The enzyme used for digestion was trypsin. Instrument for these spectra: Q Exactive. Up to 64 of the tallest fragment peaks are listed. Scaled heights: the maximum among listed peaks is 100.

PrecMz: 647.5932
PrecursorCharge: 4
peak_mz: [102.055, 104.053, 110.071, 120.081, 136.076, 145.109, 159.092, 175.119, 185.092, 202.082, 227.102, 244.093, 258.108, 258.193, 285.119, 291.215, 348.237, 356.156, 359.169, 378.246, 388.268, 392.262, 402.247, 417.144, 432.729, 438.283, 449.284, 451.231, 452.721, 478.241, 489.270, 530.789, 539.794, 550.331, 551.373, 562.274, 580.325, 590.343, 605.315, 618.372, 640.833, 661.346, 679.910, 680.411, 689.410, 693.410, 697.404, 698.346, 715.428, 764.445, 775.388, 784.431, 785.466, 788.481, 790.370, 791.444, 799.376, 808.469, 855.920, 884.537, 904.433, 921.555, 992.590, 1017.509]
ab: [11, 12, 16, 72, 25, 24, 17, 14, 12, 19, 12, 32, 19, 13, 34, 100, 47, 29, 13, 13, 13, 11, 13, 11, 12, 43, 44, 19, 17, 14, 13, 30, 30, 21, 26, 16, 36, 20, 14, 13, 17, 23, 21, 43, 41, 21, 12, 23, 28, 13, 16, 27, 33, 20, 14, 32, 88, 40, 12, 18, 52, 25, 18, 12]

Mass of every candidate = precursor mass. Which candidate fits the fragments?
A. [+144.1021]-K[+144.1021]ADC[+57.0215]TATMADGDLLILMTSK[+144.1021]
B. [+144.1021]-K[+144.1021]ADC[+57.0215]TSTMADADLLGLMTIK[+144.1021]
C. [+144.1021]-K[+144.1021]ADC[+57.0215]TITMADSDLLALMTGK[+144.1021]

C, which is [+144.1021]-K[+144.1021]ADC[+57.0215]TITMADSDLLALMTGK[+144.1021]. Matched b and y ions per candidate: 3 for A, 2 for B and 14 for C.

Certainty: high
Ion assignments: imm. M = 104.053, intact tag = 145.109, y1 = 291.215, y2 = 348.237, b5++ = 432.729, y3 = 449.284, b6++ = 489.270, b7-H2O++ = 530.789, b7++ = 539.794, y4 = 580.325, b8++ = 605.315, b9++ = 640.833, y5 = 693.410, b10++ = 698.346, y6 = 764.445, b12-H2O++ = 790.370, b12++ = 799.376, b13++ = 855.920